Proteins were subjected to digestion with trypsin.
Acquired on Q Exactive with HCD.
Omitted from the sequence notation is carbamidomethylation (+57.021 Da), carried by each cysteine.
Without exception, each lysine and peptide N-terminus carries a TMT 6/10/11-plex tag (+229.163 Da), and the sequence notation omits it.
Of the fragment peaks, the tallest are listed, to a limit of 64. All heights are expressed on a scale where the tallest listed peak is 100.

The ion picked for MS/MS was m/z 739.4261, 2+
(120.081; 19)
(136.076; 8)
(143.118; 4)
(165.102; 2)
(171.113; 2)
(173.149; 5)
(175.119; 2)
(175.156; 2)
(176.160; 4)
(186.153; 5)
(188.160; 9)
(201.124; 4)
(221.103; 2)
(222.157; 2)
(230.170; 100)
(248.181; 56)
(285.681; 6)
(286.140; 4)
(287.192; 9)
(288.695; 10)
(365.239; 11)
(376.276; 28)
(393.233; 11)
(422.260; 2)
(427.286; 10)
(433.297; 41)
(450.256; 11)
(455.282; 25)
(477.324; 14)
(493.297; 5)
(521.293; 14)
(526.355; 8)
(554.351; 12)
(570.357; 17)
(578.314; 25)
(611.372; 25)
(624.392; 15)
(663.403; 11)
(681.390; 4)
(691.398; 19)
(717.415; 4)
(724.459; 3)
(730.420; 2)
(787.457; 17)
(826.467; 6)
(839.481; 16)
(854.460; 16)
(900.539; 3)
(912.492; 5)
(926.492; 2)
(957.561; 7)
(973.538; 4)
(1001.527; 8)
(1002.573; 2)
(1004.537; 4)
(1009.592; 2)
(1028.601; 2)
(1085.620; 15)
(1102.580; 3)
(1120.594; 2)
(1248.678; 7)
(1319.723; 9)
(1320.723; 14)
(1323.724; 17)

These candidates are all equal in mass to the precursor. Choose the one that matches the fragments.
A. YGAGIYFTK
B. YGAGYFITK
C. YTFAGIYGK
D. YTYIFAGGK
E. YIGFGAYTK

YGAGIYFTK (A).

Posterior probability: 99%
Peak labels: 230.170 [tag ion] | 376.276 [y1] | 578.314 [b4] | 691.398 [b5] | 120.081 [F immonium] | 787.457 [y4] | 854.460 [b6] | 624.392 [y3] | 1085.620 [y8] | 477.324 [y2] | 521.293 [b3] | 393.233 [b1] | 450.256 [b2] | 663.403 [a5] | 365.239 [a1] | 136.076 [Y immonium] | 1001.527 [b7] | 957.561 [y6] | 826.467 [a6] | 493.297 [a3] | 973.538 [a7] | 900.539 [y5] | 1102.580 [b8] | 1028.601 [y7] | 730.420 [precursor-H2O(2+)] | 422.260 [a2]